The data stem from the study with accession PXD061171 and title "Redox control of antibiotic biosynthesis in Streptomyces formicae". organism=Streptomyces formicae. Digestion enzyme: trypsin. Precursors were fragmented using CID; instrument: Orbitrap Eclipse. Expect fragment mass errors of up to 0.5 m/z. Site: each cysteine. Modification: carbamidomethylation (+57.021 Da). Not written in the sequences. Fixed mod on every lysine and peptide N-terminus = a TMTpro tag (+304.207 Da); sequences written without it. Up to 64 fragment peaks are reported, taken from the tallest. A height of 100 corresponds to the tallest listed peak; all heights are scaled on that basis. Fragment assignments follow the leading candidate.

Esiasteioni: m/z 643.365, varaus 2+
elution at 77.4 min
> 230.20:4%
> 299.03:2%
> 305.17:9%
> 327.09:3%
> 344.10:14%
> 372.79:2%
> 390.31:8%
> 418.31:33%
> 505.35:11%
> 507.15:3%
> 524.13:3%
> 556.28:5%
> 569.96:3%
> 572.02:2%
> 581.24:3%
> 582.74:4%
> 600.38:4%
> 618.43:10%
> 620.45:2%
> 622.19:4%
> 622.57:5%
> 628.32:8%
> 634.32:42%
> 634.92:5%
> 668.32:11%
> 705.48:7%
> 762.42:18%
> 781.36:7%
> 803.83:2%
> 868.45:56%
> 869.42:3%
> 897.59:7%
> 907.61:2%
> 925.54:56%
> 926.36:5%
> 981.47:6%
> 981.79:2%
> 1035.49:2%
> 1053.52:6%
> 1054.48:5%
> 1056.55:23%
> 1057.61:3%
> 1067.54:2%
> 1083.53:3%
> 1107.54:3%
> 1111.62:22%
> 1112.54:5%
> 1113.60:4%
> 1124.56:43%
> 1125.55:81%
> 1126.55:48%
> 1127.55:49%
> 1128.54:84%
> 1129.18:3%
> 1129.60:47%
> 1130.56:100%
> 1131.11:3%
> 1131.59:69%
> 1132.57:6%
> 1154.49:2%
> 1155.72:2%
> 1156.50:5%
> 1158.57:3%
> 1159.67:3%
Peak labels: 524.13 is y3; 581.24 is y4; 668.32 is y5; 781.36 is y6; 868.45 is y7; 418.31 is b1; 505.35 is b2; 618.43 is b3; 705.48 is b4; 762.42 is b5; 925.54 is b6; 1111.62 is b7; 344.10 is y2-NH3; 507.15 is y3-NH3; 600.38 is b3-H2O; 907.61 is b6-H2O; 390.31 is a1; 897.59 is a6; 634.32 is parent-H2O^2+; 869.42 is y7 13C; 926.36 is b6 13C; 1112.54 is b7 13C
First choice: LSISGYWR - 99%
Elemental formula: C54[13C]7H93N13[15N]2O15
Cleavages seen: 7 of 7
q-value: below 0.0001
Observed mass: 1284.715 Da